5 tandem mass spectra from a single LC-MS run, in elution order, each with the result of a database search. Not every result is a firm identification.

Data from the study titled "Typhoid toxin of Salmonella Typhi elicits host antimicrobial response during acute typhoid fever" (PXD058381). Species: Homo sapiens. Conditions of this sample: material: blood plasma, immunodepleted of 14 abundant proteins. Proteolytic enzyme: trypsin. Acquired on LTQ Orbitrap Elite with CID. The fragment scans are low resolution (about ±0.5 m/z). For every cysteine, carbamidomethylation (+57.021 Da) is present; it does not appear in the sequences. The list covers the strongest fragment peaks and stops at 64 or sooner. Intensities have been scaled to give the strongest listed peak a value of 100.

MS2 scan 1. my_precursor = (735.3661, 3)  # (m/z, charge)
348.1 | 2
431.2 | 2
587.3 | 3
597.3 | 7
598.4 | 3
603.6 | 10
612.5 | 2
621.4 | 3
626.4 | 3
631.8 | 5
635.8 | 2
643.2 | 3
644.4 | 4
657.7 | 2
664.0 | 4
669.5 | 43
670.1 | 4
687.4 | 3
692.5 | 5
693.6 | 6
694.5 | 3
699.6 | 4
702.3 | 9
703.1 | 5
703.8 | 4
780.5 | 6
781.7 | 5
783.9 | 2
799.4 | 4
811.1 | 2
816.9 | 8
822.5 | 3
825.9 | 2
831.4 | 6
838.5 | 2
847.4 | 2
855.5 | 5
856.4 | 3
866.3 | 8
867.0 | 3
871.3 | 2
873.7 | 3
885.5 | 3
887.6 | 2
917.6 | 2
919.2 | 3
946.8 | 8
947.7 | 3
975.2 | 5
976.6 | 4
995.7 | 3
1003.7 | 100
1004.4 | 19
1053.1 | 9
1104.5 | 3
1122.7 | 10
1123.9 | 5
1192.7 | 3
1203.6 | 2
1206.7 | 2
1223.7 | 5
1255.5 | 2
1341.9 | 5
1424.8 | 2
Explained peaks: nothing assigned
Top hit: unidentified

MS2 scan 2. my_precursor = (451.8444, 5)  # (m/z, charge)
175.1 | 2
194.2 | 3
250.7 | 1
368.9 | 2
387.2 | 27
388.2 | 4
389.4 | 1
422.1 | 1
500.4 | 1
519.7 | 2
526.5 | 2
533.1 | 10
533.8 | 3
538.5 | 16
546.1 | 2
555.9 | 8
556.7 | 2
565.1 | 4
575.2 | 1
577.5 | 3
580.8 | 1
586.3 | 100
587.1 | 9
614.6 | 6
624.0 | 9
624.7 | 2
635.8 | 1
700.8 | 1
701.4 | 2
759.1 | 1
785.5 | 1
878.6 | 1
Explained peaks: 387.2 y3 +PDR; 194.2 y3++; 533.1 b14+++; 586.3 b15+++ +C; 538.5 a5; 388.2 y3 13C
Top hit: LKKPVAFSDYIHPVCLPDR 0.90
Order taken from the database: L1-V14, P17-R19

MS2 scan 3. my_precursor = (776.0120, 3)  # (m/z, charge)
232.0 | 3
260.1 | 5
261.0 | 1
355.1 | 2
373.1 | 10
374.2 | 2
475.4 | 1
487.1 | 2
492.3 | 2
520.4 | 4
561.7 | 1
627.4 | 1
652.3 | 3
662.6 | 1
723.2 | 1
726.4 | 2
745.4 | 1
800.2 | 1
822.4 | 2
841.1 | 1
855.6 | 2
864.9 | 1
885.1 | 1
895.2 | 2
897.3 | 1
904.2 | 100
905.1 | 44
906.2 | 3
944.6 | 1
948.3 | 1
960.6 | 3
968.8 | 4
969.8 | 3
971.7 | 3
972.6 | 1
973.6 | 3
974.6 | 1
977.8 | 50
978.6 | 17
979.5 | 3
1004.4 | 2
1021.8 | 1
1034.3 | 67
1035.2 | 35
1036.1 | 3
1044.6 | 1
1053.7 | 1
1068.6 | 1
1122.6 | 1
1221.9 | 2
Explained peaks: 855.6 y15++; 904.2 y16++ +P; 977.8 y17++ +F; 652.3 y17+++; 1034.3 y18++ +L; 260.1 b2 +CV; 373.1 b3 +L; 520.4 b4 +F; 895.2 y16-H2O++; 973.6 b17-H2O++; 232.0 a2; 492.3 a4; 374.2 b3 13C
Top hit: CVLFPYGGCQGN(deam)GNKFYSEK 0.70; alternatively CVLFPYGGCQGNGN(deam)KFYSEK 0.15; alternatively CVLFPYGGCQ(deam)GNGNKFYSEK 0.05
Organism: Homo sapiens

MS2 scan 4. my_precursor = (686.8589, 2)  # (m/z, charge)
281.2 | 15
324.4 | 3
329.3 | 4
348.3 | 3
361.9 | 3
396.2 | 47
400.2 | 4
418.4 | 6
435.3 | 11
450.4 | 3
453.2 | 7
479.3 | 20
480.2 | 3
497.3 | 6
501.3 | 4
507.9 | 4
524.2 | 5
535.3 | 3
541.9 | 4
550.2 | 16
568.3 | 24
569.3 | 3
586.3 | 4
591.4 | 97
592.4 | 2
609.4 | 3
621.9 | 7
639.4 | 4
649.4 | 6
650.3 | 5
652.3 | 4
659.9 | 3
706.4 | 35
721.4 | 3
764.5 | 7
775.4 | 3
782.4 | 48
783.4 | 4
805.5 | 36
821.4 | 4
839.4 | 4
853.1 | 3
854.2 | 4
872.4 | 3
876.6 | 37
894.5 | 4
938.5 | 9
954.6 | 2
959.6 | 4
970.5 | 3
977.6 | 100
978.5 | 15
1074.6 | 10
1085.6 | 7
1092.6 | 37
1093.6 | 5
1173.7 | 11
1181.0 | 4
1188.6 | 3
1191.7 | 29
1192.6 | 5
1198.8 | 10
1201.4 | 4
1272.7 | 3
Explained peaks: nothing assigned
Top hit: no peptide assigned

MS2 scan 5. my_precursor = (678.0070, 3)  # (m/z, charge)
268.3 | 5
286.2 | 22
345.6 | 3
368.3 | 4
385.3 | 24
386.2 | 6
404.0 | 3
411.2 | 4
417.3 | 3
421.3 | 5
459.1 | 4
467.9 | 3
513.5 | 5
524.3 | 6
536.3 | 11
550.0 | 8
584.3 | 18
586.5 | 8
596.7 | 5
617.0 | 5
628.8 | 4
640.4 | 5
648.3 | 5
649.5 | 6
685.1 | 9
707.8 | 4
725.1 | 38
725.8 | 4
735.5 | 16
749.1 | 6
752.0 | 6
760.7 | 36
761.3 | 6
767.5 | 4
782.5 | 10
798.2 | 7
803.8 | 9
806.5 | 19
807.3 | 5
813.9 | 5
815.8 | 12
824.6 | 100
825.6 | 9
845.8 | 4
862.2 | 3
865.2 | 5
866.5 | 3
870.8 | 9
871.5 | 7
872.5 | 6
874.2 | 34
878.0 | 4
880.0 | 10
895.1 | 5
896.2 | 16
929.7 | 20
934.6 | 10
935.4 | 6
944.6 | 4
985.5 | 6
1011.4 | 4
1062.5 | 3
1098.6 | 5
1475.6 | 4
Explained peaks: 421.3 y3 +FVR; 536.3 y4 +D; 735.5 y6 +AQ; 806.5 y7 +A; 934.6 y8 +Q; 467.9 y8++; 524.3 y9++ +L; 617.0 y11++ +AN; 725.1 y13++ +SE; 760.7 y14++ +A; 824.6 y15++ +Q; 874.2 y16++ +V; 286.2 b3 +(fo)-GSL; 385.3 b4 +V; 584.3 b6 +QA; 871.5 b9 +SEA; 985.5 b10 +N; 1098.6 b11 +L; 550.0 b11++; 649.5 b13++ +QA; 685.1 b14++ +A; 749.1 b15++ +Q; 880.0 b17++ +DF; 929.7 b18++ +V; 268.3 b3-H2O; 782.5 b8-H2O; 640.4 b13-H2O++; 870.8 b17-H2O++; 386.2 b4 13C; 807.3 y7 13C; 935.4 y8 13C
Top hit: (fo)-GSLVQASEANLQAAQDFVR 0.85
Organism: Homo sapiens
Order taken from the database: G1-L3, S7-E8